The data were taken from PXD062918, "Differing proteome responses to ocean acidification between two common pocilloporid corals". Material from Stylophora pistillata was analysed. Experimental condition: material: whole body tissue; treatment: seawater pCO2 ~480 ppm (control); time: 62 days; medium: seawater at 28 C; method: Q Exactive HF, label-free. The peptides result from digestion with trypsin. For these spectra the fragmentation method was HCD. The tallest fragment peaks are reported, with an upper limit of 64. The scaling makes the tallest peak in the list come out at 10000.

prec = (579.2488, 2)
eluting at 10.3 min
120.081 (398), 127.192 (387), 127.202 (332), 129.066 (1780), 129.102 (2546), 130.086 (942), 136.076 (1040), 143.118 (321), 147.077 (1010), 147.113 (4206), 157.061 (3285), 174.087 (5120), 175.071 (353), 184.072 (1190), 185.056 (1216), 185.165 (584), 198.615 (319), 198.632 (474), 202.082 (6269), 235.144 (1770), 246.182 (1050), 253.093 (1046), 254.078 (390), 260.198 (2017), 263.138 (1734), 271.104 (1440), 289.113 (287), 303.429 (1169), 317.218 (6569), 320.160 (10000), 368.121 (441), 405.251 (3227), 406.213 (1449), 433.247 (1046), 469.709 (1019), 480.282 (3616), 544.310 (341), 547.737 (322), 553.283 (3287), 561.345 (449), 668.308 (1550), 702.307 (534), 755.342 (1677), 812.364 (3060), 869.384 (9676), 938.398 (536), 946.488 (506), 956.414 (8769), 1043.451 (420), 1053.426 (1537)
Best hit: NSSGGSDFC(+57.02)VK
Probability correct: 99%
PTMs: carbamidomethylation on C9; Chemical formula: C46H72N14O19S; Theoretical neutral mass: 1156.4819 Da; Precursor mass error: +1.0 ppm; Explained intensity: 59%; Cleavages seen: 10 of 10; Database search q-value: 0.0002; Protein match: Adenosylhomocysteinase (AHCYL2, A0A2B4RVW6); Species: Stylophora pistillata
Fragment annotation: {"y8": 869.38, "y9": 956.41, "b2": 202.08, "a2": 174.09, "y1": 147.11, "y4": 553.28, "SS-H2O internal": 157.06, "y7": 812.36, "y1-H2O": 129.10, "y6": 755.34, "y5": 668.31, "y3": 406.21, "b3-H2O": 271.10, "b2-NH3": 185.06, "b2-H2O": 184.07, "y2": 246.18, "y9-H2O 2+": 469.71, "SS-CO internal": 147.08, "y1-NH3": 130.09, "y9-H2O": 938.40, "y10": 1043.45, "imm F": 120.08, "SS internal": 175.07, "b3": 289.11}